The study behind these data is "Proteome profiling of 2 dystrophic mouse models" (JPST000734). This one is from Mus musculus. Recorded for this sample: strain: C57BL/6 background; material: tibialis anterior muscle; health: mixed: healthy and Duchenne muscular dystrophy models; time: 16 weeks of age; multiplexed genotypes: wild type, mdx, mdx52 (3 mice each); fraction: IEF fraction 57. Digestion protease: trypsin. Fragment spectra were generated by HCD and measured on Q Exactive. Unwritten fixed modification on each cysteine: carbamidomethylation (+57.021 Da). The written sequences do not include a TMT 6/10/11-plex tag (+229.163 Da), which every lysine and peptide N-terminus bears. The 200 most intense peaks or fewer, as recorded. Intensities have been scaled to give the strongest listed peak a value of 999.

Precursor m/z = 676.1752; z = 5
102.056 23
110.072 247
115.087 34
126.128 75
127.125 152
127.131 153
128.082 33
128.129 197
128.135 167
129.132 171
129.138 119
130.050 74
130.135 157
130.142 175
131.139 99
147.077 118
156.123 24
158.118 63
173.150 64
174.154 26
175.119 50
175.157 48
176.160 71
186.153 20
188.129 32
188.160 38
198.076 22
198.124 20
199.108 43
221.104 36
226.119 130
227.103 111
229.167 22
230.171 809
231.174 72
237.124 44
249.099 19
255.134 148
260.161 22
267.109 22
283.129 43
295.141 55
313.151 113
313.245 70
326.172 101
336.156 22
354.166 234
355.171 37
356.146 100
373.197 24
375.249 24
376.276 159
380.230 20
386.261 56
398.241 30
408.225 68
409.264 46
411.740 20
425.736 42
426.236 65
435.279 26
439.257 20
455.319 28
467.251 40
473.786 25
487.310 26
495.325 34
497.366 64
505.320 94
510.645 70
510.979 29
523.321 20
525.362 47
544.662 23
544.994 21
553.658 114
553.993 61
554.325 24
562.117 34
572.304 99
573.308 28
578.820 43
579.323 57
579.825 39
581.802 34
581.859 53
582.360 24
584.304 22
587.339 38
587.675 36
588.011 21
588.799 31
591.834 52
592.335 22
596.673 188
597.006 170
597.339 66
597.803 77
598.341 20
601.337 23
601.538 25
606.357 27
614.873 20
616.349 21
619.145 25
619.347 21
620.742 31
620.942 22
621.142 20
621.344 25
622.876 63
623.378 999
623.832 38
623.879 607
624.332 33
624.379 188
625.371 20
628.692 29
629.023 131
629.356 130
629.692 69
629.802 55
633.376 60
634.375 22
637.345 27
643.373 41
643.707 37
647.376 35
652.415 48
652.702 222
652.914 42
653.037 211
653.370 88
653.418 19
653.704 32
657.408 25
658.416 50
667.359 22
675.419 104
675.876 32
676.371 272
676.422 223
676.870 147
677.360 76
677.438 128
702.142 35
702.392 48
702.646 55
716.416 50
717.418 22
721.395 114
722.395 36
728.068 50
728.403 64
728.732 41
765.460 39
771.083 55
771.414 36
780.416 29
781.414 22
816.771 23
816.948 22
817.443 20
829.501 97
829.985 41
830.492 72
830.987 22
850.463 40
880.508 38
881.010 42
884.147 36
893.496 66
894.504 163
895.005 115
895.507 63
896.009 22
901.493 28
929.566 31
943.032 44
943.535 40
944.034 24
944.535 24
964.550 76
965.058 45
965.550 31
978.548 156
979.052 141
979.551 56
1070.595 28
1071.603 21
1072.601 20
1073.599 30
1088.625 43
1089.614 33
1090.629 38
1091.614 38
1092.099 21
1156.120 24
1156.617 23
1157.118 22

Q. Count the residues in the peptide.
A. 21 amino acid residues.

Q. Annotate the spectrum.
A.
m/z 147.077: y1
m/z 260.161: y2
m/z 572.304: y5
m/z 929.566: y6
m/z 409.264: b3++
m/z 473.786: b4++
m/z 652.415: b5++
m/z 435.279: b5+++
m/z 765.460: b7++
m/z 510.645: b7+++
m/z 829.985: b8++
m/z 553.658: b8+++
m/z 894.504: b9++
m/z 596.673: b9+++
m/z 943.032: b10++
m/z 629.023: b10+++
m/z 978.548: b11++
m/z 652.702: b11+++
m/z 728.068: b13+++
m/z 1156.120: b14++
m/z 771.083: b14+++
m/z 816.771: b15+++
m/z 295.141: int(PQS-H2O)
m/z 313.151: int(PQS)
m/z 356.146: int(PEE)
m/z 426.236: int(PQSL)
m/z 598.341: int(EEK-H2O)
m/z 616.349: int(EEK)
m/z 850.463: int(PEEHK)
m/z 102.056: immonium E
m/z 110.072: immonium H
m/z 230.171: whole tag
m/z 126.128: reporter
m/z 127.125: reporter
m/z 127.131: reporter
m/z 128.129: reporter
m/z 128.135: reporter
m/z 129.132: reporter
m/z 129.138: reporter
m/z 130.135: reporter
m/z 130.142: reporter
m/z 131.139: reporter
m/z 231.174: whole tag iso1
m/z 510.979: b7+++ iso1
m/z 553.993: b8+++ iso1
m/z 554.325: b8+++ iso2
m/z 573.308: y5 iso1
m/z 597.006: b9+++ iso1
m/z 597.339: b9+++ iso2
m/z 629.356: b10+++ iso1
m/z 629.692: b10+++ iso2
m/z 652.914: b5++ iso1
m/z 653.037: b11+++ iso1
m/z 653.370: b11+++ iso2
m/z 653.418: b5++ iso2
m/z 653.704: b11+++ iso3
m/z 728.403: b13+++ iso1
m/z 728.732: b13+++ iso2
m/z 771.414: b14+++ iso1
m/z 830.492: b8++ iso1
m/z 830.987: b8++ iso2
m/z 895.005: b9++ iso1
m/z 895.507: b9++ iso2
m/z 896.009: b9++ iso3
m/z 943.535: b10++ iso1
m/z 944.034: b10++ iso2
m/z 944.535: b10++ iso3
m/z 979.052: b11++ iso1
m/z 979.551: b11++ iso2
m/z 1156.617: b14++ iso1
m/z 1157.118: b14++ iso2

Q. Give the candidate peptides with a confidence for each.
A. KTEEKPEEEPAPEEHKPQSLQ
Conf.: 99%

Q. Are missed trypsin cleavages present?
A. Missed cleavages: 1; C-terminal to K1.

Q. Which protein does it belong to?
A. Ryanodine receptor 1 (Ryr1, E9PZQ0), residues 2076 to 2096.

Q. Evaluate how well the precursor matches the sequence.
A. Theoretical m/z 676.1739; mass error +1.9 ppm.